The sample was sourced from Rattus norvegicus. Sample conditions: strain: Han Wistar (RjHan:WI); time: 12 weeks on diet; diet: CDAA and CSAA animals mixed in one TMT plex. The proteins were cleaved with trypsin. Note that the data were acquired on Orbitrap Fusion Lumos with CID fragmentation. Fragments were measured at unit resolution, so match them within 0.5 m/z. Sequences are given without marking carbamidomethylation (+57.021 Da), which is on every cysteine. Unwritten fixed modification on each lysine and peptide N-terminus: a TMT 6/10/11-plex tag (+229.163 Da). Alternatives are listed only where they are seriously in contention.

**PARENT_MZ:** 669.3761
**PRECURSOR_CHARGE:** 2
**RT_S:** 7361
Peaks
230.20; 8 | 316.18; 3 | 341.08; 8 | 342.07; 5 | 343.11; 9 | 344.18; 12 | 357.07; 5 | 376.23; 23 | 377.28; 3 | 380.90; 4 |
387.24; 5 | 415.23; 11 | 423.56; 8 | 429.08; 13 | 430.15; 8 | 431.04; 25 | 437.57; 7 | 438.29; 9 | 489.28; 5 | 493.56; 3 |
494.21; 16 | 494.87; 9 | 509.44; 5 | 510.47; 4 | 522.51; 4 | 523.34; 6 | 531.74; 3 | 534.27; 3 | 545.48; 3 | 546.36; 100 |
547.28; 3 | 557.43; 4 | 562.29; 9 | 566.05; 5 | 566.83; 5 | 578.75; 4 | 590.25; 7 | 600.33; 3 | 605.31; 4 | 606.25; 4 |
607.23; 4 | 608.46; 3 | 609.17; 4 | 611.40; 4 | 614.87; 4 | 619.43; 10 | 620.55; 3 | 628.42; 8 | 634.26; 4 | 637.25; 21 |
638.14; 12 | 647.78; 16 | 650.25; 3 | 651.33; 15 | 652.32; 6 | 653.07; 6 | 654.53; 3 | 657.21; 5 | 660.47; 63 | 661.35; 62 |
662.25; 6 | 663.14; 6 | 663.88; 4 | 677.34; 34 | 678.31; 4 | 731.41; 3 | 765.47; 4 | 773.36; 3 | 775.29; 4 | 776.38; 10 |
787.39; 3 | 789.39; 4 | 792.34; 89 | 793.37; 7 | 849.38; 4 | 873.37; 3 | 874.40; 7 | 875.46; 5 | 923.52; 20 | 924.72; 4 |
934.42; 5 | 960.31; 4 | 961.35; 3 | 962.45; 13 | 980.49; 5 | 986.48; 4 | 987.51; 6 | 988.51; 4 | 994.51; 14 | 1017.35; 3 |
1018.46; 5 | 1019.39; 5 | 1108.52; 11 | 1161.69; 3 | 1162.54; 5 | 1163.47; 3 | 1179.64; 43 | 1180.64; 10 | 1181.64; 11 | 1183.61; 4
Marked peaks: y1 +K = 376.23, y2 +L = 489.28, y3 +G = 546.36, y4 +D = 661.35, y5 +D = 776.38, y6 +F = 923.52, y7 +A = 994.51, b1 +N = 344.18, b2 +A = 415.23, b3 +F = 562.29, b4 +D = 677.34, b5 +D = 792.34, b6 +G = 849.38, b7 +L = 962.45, b5-17 = 775.29, a1 = 316.18, a2 = 387.24, a3 = 534.27, a7 = 934.42, precursor-18(2+) = 660.47, y1+i = 377.28, y3+i = 547.28, y4+i = 662.25, b4+i = 678.31, b5+i = 793.37, y6+i = 924.72
Proposed peptide: NAFDDGLK 0.99
Mods: only the fixed ones; Calculated mass: 1336.7393 Da; Error: -1.2 ppm; Matched intensity: 51%